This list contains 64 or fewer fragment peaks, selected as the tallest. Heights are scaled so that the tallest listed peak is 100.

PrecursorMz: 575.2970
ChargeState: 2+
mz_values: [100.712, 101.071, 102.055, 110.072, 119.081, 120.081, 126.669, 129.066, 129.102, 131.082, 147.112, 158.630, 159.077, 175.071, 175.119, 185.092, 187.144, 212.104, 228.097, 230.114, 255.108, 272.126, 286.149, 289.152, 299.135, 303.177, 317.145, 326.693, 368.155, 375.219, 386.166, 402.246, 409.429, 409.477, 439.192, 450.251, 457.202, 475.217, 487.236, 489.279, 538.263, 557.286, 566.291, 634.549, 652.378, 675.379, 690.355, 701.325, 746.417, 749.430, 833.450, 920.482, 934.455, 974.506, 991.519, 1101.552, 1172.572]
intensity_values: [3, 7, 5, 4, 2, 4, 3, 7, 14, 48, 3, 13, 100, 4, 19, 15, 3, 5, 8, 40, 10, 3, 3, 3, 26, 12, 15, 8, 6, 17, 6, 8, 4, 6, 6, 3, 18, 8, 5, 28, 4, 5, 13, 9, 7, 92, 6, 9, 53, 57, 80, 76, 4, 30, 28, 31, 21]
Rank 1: SAASSAVSSVGAR
Match confidence: 99%
Modified residues: none; Chemical formula: C45H80N16O19; Intensity explained: 68%; Order not shown by the fragments: S1-A2, V7-S8, G11-A12
Ions assigned: {"101.071": "internal GA-28", "129.066": "internal GA", "131.082": "a2", "159.077": "b2", "175.071": "internal SS", "175.119": "y1", "212.104": "b3-18", "230.114": "b3", "286.149": "y3-17", "289.152": "a4", "299.135": "b4-18", "303.177": "y3", "317.145": "b4", "386.166": "b5-18", "402.246": "y4", "457.202": "b6-18", "475.217": "b6", "489.279": "y5", "566.291": "precursor-18^2+", "675.379": "y7", "746.417": "y8", "833.450": "y9", "920.482": "y10", "991.519": "y11"}

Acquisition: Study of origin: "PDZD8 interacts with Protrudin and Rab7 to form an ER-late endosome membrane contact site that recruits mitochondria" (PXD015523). The material is from Homo sapiens. DSP-crosslinked HCT116 lysates; antibody pull-down on protein G magnetic beads, on-column trypsin digestion, C18 StageTips; 50 cm PepMap column, 140 min gradient, Q Exactive Plus, data-dependent top-10 HCD; MaxQuant/Andromeda peak lists. The peptides result from digestion with trypsin. Source instrument: Q Exactive Plus. Charge deconvolution was applied to those fragments whose charge was readable.